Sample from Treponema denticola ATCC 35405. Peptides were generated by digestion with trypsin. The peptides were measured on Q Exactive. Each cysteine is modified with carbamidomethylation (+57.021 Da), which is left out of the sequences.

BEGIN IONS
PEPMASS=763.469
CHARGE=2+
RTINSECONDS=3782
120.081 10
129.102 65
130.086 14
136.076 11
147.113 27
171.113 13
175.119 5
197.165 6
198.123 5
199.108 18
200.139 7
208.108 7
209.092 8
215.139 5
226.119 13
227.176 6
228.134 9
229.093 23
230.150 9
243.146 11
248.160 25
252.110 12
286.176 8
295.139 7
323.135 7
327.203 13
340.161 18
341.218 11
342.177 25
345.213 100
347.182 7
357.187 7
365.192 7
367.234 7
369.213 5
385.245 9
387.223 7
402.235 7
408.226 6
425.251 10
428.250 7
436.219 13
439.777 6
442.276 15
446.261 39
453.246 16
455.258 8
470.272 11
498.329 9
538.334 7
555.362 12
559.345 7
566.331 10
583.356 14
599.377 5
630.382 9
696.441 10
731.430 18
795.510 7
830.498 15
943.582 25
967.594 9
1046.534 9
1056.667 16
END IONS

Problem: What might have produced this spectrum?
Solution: KNNLILVTAITPTK
Reliability: 0.99

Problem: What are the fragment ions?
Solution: 345.213 is y3; 129.102 is y1-H2O; 446.261 is y4; 147.113 is y1; 342.177 is internal NNL; 943.582 is y9; 248.160 is y2; 229.093 is internal NN; 731.430 is y7; 199.108 is internal TP; 340.161 is b3-NH3; 453.246 is b4-NH3; 1056.667 is y10; 830.498 is y8; 442.276 is a4; 583.356 is b5; 130.086 is y1-NH3; 171.113 is internal TP-CO; 327.203 is y3-H2O; 226.119 is b2-NH3; 555.362 is a5; 243.146 is b2; 341.218 is internal NLI; 470.272 is b4; 696.441 is b6; 566.331 is b5-NH3; 630.382 is y6; 228.134 is internal NL; 230.150 is y2-H2O; 385.245 is internal LVTA; 967.594 is b9; 286.176 is internal TAI; 455.258 is internal NNLI; 357.187 is b3; 387.223 is internal TAIT; 200.139 is internal NL-CO; 795.510 is b7; 559.345 is y5; 428.250 is y4-H2O; 227.176 is internal LI; 439.777 is b8-H2O++; 215.139 is internal IT

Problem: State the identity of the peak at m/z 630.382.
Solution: The identity of the m/z 630.382 peak is y6: the last 6 residues (AITPTK), charge 1+.

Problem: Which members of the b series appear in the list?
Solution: b2, b3, b4, b5, b6, b7 and b9.

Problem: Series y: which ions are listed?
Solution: y1, y2, y3, y4, y5, y6, y7, y8, y9 and y10.

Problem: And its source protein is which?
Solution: Formate--tetrahydrofolate ligase (fhs, Q73RR6), residues 52 to 65.